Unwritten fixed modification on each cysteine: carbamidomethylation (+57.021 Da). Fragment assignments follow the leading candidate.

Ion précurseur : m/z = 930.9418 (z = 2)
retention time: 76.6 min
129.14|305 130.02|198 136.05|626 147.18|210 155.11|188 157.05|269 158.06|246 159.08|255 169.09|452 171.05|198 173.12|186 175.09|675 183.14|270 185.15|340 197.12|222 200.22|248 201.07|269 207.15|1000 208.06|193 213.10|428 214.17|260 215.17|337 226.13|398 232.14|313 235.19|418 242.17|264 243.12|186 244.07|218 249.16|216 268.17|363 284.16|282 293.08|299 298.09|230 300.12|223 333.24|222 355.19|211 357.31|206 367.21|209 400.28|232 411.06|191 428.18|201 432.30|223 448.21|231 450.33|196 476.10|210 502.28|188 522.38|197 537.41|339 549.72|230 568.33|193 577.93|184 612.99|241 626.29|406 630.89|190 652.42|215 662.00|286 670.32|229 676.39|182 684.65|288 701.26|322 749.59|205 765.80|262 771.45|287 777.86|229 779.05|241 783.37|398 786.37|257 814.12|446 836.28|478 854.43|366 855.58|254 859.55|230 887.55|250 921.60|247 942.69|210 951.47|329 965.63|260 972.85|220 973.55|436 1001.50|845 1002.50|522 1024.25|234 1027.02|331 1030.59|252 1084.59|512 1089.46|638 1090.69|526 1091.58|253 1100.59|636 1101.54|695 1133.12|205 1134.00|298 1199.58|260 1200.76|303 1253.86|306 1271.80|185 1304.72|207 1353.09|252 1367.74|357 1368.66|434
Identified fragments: 136.05: Imm-Y, 157.05: y1-18, 175.09: y1, 207.15: a2, 235.19: b2, 537.41: y5, 771.45: y7, 814.12: y16^2+, 887.55: y17^2+, 1001.50: y9, 1002.50: y9 iso1, 1100.59: y10, 1199.58: y11, 1367.74: y13
What it could be:
- SFGSDPAVVTEYAGAYAR	99%
Formula: C83H121N21O28 | Precursor error: +0.0 ppm | Bond coverage: 9 of 17 | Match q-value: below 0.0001 | Protein: beta-N-acetylhexosaminidase (MSMEG_0361, A0QPD6) | Taxon: Mycolicibacterium smegmatis | Observed mass: 1859.869 Da

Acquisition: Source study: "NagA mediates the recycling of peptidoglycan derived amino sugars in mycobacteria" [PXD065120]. The sample material stems from Mycolicibacterium smegmatis. Sample details: material: whole cells; medium: Middlebrook 7H9; time: mid-exponential phase (OD600 0.8); genotype: wild type. Peptides were generated by digestion with trypsin. Mass spectrometer: Orbitrap Fusion. Fragments were measured at unit resolution, so match them within 0.5 m/z.